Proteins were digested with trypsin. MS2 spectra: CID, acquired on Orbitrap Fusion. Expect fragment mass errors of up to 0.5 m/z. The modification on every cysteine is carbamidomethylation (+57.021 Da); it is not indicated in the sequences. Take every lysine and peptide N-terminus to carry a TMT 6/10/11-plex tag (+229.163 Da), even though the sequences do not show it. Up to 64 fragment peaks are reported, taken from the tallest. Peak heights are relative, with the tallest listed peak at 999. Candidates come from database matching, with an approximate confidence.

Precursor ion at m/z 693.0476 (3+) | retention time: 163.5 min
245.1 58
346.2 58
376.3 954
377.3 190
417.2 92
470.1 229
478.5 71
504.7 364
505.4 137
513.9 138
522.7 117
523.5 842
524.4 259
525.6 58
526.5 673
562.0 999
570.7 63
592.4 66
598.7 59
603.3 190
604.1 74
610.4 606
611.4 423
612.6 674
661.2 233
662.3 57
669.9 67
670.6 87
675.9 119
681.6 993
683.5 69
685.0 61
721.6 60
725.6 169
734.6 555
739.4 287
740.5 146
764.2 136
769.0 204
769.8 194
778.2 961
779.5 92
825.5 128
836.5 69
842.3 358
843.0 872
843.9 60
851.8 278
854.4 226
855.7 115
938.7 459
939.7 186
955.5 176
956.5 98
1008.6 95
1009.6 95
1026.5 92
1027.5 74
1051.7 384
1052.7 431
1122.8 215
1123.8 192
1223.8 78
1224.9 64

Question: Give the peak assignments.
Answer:
376.3 y1
377.3 y1 13C
478.5 y6²⁺
505.4 y2-H2O or y7-NH3²⁺
513.9 y7²⁺
523.5 y2
524.4 y2 13C
526.5 b7²⁺
562.0 b8²⁺
570.7 y8²⁺
592.4 y3-H2O
603.3 b9-H2O²⁺
610.4 y3
612.6 b9²⁺
661.2 b10-H2O²⁺
669.9 b10²⁺
721.6 y4-H2O
725.6 b11-H2O²⁺
734.6 b11²⁺
739.4 y4
740.5 y4 13C
769.0 b12-H2O²⁺
778.2 b12²⁺
825.5 b5
836.5 y5-H2O
851.8 b13²⁺
854.4 y5
938.7 b6
939.7 b6 13C
955.5 y6
956.5 y6 13C
1008.6 y7-H2O
1026.5 y7
1027.5 y7 13C
1051.7 b7
1122.8 b8
1123.8 b8 13C
1223.8 b9
1224.9 b9 13C

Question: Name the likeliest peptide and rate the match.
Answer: {"GLFDYLIATDESFK": 0.99}